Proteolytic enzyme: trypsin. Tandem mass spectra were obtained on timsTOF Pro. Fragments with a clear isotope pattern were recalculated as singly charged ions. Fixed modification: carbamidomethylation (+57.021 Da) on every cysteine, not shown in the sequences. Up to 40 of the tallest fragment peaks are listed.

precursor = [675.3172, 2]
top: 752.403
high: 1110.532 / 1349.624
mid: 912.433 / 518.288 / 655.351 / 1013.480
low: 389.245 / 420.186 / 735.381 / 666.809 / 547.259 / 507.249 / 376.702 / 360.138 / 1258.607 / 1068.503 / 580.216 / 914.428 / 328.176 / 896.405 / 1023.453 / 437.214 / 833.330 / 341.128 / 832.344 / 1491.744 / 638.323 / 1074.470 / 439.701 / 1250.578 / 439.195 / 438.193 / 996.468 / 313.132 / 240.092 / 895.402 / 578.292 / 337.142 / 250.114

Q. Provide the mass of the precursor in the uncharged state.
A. The m/z less the proton mass (1.00728), all multiplied by 2, is 1348.620 Da.

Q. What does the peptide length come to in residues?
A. 11 amino acid residues.

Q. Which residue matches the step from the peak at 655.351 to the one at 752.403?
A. The step is 97.052; proline (P) has residue mass 97.053 and matches it.

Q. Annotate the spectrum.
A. y3 = 389.245, y4 = 518.288, y5 = 655.351, y5^2+ = 328.176, y6 = 752.403, y6^2+ = 376.702, y7 = 912.433, y8 = 1013.480, y8^2+ = 507.249, y9 = 1110.532, b4 = 438.193, b7 = 832.344, b9 = 1074.470, y5-17 = 638.323, y6-17 = 735.381, y7-17 = 895.402, y8-17 = 996.468, y9-17^2+ = 547.259, b4-18 = 420.186, b5-18 = 580.216, p-17^2+ = 666.809, p = 1349.624, internal PHELT = 578.292

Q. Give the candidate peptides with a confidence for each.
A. [-17.0265]-QQPTCPHELTR, firm

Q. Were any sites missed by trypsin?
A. None present.

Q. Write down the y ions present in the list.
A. y3, y4, y5, y6, y7, y8 and y9.

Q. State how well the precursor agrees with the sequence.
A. A theoretical m/z of 675.3170 puts the error at +0.3 ppm.

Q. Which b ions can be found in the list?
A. b4, b7 and b9.